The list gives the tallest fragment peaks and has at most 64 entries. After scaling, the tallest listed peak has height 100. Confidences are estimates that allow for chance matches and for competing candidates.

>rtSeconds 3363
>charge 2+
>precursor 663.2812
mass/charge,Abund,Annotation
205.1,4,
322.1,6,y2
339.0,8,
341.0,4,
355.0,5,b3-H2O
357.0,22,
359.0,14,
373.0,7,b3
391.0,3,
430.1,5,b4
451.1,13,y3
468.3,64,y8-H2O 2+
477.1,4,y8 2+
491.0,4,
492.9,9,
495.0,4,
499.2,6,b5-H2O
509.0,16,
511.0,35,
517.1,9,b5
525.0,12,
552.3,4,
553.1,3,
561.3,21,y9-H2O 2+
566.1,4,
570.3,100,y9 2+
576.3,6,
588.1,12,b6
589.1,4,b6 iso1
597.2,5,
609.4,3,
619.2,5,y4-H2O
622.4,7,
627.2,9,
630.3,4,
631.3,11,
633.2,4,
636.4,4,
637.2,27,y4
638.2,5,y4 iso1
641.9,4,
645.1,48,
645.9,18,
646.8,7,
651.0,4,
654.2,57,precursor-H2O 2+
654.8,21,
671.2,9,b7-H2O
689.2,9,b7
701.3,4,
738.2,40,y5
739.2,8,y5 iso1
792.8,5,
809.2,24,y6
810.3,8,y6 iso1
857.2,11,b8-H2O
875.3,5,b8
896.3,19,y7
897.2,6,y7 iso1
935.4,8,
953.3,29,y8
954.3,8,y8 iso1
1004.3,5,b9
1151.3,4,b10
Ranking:
- GEWGSATWEM[+15.9949]R (99%)
Theoretical neutral mass: 1324.5506 Da | Explained intensity: 63% | Bonds covered: 9 of 10 | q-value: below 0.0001 | Protein: Endoribonuclease YicC (yicC, P23839) | Species: Escherichia coli | Neutral mass: 1324.548 Da | Stretches of unproven order: G1-E2

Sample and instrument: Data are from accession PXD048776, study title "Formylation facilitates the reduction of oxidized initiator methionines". Species sampled: Escherichia coli. The digest was prepared with trypsin. Fragmentation | CID. Fragments were measured at unit resolution, so match them within 0.5 m/z.